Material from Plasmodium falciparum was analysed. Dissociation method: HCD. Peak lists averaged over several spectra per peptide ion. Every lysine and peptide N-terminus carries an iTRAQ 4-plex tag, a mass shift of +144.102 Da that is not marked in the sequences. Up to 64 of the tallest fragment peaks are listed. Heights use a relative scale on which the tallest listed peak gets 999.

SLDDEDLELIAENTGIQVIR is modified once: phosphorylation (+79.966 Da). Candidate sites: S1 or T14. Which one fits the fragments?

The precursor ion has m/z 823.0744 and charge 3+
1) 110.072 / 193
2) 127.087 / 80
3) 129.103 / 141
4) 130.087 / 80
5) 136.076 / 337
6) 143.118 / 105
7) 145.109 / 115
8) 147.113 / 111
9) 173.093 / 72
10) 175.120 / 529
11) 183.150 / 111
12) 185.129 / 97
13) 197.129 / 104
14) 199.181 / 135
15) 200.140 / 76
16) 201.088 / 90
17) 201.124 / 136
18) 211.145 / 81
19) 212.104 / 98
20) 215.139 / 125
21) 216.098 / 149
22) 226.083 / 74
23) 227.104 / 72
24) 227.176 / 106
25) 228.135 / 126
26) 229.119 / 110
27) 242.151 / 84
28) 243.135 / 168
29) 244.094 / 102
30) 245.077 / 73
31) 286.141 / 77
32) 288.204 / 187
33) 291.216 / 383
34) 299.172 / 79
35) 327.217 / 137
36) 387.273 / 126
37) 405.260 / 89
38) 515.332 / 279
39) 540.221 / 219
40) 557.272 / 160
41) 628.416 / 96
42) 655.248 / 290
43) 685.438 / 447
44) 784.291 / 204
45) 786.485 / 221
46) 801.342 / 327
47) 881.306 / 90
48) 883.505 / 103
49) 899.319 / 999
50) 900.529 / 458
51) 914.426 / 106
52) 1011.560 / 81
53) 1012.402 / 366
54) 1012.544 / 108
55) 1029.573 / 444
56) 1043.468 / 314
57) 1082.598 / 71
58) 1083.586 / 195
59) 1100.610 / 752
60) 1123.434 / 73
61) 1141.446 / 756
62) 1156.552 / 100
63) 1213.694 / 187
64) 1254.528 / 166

Judged by b6 at 899.319, y10 at 1100.610 and b8 at 1141.446, the fit is to S1 and not to T14. The peptide is S[Phospho]LDDEDLELIAENTGIQVIR; the site is S1.

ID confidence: very high
Assignments: 899.319 [b6] | 1141.446 [b8] | 1100.610 [y10] | 175.120 [y1] | 900.529 [y8] | 685.438 [y6] | 1029.573 [y9] | 1012.402 [b7] | 801.342 [b6-H3PO4] | 1043.468 [b8-H3PO4] | 655.248 [b4] | 515.332 [y4] | 786.485 [y7] | 540.221 [b3] | 784.291 [b5] | 1083.586 [y10-NH3] | 1213.694 [y11] | 288.204 [y2] | 243.135 [int. LE] | 1254.528 [b9] | 557.272 [b4-H3PO4] | 216.098 [int. NT] | 327.217 [b2-H3PO4] | 201.124 [int. LD-CO] | 199.181 [int. LI-CO] | 228.135 [int. QV] | 387.273 [y3] | 215.139 [int. LE-CO] | 145.109 [intact tag] | 229.119 [int. LD] | 1012.544 [y9-NH3] | 914.426 [b7-H3PO4] | 227.176 [int. LI] | 883.505 [y8-NH3] | 244.094 [int. EN] | 1156.552 [b9-H3PO4] | 185.129 [int. IA] | 628.416 [y5] | 881.306 [b6-H2O] | 201.088 [int. AE] | 242.151 [int. IQ] | 1011.560 [y9-H2O] | 299.172 [int. GIQ] | 200.140 [int. QV-CO] | 226.083 [int. EN-H2O] | 1123.434 [b8-H2O] | 245.077 [int. DE] | 173.093 [int. AE-CO] | 1082.598 [y10-H2O]